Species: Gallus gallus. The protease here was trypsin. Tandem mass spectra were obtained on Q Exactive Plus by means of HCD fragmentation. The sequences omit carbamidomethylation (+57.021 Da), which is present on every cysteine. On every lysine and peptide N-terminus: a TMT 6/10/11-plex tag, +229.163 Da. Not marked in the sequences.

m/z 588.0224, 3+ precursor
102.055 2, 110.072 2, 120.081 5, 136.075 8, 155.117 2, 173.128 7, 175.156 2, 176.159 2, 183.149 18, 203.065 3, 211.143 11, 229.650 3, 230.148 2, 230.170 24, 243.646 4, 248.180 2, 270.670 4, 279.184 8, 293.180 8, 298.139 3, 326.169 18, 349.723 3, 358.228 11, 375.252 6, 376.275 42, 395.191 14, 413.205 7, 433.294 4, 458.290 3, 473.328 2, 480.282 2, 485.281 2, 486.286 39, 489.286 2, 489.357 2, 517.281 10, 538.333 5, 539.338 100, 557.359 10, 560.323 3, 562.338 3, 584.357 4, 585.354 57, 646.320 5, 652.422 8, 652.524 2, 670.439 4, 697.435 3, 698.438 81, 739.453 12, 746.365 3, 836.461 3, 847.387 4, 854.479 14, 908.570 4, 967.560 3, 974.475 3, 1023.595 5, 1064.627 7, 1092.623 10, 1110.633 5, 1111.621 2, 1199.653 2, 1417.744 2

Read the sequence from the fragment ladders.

Converting the precursor at m/z 588.0224 (3+) to neutral mass gives 1761.045 Da.

y ladder from the C-terminus, baseline water + proton = 19.018:
y1 376.275: +357.257 = K(+229.16)
y2 539.338: +163.063 = Y
y3 652.422: +113.084 = L/I
y4 739.453: +87.031 = S
y5 854.479: +115.026 = D
y6 967.560: +113.081 = L/I
Remainder from the last y ion to MH+: 794.49 = a gap, left open

Starting from a proton (1.007), the b series reads from the N-terminus:
b1 358.228: +357.221 = Q with the terminal +229.16
b2 486.286: +128.058 = Q
b3 585.354: +99.068 = V
b4 698.438: +113.084 = L/I
b6 908.570: +210.132 = perhaps L/I + P (order unknown)
b7 1023.595: +115.025 = D
b8 1110.633: +87.038 = S
Final b -> MH+ less water: 633.41 = a gap, left open

b 698.438 plus y 967.560 differs from the neutral mass plus two protons by 97.06 = P

Peptide match QQVLPLDSIYK; calc. mass 1761.044 Da. Telling L from I takes more than these masses.

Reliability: near certain, 99%
Peak annotations:
| m/z | ion |
|---|---|
| 136.08 | immonium Y |
| 183.15 | int. LP-CO |
| 203.07 | int. DS |
| 211.14 | int. LP |
| 230.17 | intact tag |
| 326.17 | int. PLD |
| 358.23 | b1 |
| 376.28 | y1 |
| 413.21 | int. PLDS |
| 458.29 | a2 |
| 486.29 | b2 |
| 539.34 | y2 |
| 557.36 | a3 |
| 585.35 | b3 |
| 652.42 | y3 |
| 670.44 | a4 |
| 698.44 | b4 |
| 739.45 | y4 |
| 854.48 | y5 |
| 908.57 | b6 |
| 967.56 | y6 |
| 1023.60 | b7 |
| 1092.62 | b8-H2O |
| 1110.63 | b8 |